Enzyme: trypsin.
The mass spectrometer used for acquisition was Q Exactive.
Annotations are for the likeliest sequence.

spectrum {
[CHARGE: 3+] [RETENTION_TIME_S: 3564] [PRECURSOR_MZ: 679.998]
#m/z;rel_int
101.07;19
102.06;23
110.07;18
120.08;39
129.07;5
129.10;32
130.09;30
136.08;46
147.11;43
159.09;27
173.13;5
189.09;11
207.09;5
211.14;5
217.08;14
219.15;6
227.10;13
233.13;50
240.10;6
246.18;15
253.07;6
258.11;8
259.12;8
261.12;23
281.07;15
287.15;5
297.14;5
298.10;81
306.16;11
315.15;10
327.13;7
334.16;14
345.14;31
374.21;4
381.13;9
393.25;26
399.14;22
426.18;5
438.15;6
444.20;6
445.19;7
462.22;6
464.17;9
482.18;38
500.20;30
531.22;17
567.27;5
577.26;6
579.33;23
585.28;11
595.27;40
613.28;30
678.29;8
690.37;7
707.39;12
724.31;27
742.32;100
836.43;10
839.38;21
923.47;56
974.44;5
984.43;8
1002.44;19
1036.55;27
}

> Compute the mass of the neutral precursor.
A neutral mass of 2036.972 Da follows from (m/z − 1.00728) × 3.

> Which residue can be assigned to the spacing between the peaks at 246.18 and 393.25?
That is a gap of 147.07, so it matches phenylalanine (F) (residue mass 147.07).

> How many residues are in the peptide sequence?
A total of 16 residues.

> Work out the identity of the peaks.
147.11,y1 +K
246.18,y2 +V
393.25,y3 +F
579.33,y4 +W
707.39,y5 +Q
836.43,y6 +E
923.47,y7 +S
1036.55,y8 +L
298.10,b2 +C[+57.0215]H
399.14,b3 +T
500.20,b4 +T
613.28,b5 +I
742.32,b6 +E
839.38,b7 +P
1002.44,b8 +Y
129.10,y1-18
130.09,y1-17
690.37,y5-17
381.13,b3-18
482.18,b4-18
595.27,b5-18
724.31,b6-18
984.43,b8-18
585.28,a5
974.44,a8
189.09,int(SE-28)
217.08,int(SE)
227.10,int(EP)
233.13,int(PY-28)
240.10,int(EQ-18)
258.11,int(EQ)
261.12,int(PY)
287.15,int(QW-28)
306.16,int(WF-28)
315.15,int(QW)
327.13,int(SEQ-18)
334.16,int(WF)
345.14,int(SEQ)
374.21,int(PYL)
462.22,int(QWF)
531.22,int(SEQW)
101.07,imm(Q)
102.06,imm(E)
110.07,imm(H)
120.08,imm(F)
136.08,imm(Y)
159.09,imm(W)

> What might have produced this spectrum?
C[+57.0215]HTTIEPYLSEQWFVK
Estimated probability: 0.99

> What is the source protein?
Valine--tRNA ligase (valS, A0A0B7H1N8, Treponema phagedenis), residues 362 to 377.

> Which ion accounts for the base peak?
The identity of the m/z 742.32 peak is b6: the first 6 residues (CHTTIE), charge 1+.

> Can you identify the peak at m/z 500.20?
The signal at m/z 500.20 corresponds to b4, namely the first 4 residues (CHTT), charge 1+.